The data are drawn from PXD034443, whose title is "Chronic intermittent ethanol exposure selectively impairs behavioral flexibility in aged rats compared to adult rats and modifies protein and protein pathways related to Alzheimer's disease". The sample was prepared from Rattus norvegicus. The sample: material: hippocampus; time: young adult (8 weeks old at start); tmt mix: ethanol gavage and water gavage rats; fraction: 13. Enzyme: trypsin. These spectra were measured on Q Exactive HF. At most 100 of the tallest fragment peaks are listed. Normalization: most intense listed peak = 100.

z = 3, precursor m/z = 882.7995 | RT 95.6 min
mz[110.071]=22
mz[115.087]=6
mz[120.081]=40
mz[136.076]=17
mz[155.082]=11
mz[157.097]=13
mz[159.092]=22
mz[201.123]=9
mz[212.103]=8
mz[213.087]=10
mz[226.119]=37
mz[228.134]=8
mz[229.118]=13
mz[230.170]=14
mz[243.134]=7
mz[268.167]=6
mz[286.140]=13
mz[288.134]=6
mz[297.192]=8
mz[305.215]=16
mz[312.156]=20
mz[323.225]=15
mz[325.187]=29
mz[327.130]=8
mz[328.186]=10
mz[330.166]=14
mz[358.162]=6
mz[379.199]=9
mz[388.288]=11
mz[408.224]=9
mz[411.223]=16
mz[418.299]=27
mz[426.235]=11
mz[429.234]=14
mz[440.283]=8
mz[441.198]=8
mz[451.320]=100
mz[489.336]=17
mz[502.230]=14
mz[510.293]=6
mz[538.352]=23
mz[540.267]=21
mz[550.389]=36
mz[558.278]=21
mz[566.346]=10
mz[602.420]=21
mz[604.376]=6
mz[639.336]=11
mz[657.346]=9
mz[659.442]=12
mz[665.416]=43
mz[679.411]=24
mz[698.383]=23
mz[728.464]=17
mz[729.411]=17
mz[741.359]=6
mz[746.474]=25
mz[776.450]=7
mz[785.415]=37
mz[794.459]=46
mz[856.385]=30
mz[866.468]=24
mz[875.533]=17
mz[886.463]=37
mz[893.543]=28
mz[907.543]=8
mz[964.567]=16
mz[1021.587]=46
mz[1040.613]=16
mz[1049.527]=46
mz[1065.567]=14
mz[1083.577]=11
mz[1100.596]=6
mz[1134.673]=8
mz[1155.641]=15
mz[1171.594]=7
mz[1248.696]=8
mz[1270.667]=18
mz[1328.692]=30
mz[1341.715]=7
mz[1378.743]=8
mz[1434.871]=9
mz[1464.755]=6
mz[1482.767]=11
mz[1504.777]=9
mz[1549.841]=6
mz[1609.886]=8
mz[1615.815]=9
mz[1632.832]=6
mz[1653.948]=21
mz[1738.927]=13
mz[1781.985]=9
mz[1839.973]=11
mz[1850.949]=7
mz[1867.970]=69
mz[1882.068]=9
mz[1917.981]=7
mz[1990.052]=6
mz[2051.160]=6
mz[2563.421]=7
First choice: ETVVEVPQVTWEDIGGLEDVK[+304.2071]
Posterior probability: 0.99
Other possibilities: -
Mods: a TMTpro tag on K21; Molecular formula: C112[13C]7H189N25[15N]2O40; Calculated monoisotopic mass: 2645.3761 Da; Explained intensity: 35%; Backbone bonds with an ion: 13 of 20; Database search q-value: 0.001; From protein: Transitional endoplasmic reticulum ATPase (Vcp, P46462); Measured neutral mass: 2645.377 Da; Residues whose order the peaks leave open: E1-V3, P7-W11, E12-D13
Peak identities:
m/z 159.092: imm W
m/z 213.087: b2-H2O
m/z 228.134: internal IGG
m/z 286.140: internal DIG
m/z 305.215: intact tag
m/z 312.156: b3-H2O
m/z 325.187: internal VPQ
m/z 328.186: internal VVE
m/z 330.166: b3
m/z 358.162: internal EDI
m/z 411.223: b4-H2O
m/z 426.235: internal PQVT
m/z 429.234: b4
m/z 451.320: y1
m/z 540.267: b5-H2O
m/z 550.389: y2
m/z 558.278: b5
m/z 639.336: b6-H2O
m/z 657.346: b6
m/z 665.416: y3
m/z 741.359: internal PQVTWE
m/z 776.450: y4-H2O
m/z 794.459: y4
m/z 907.543: y5
m/z 964.567: y6
m/z 1021.587: y7
m/z 1134.673: y8
m/z 1378.743: y10
m/z 1990.052: y15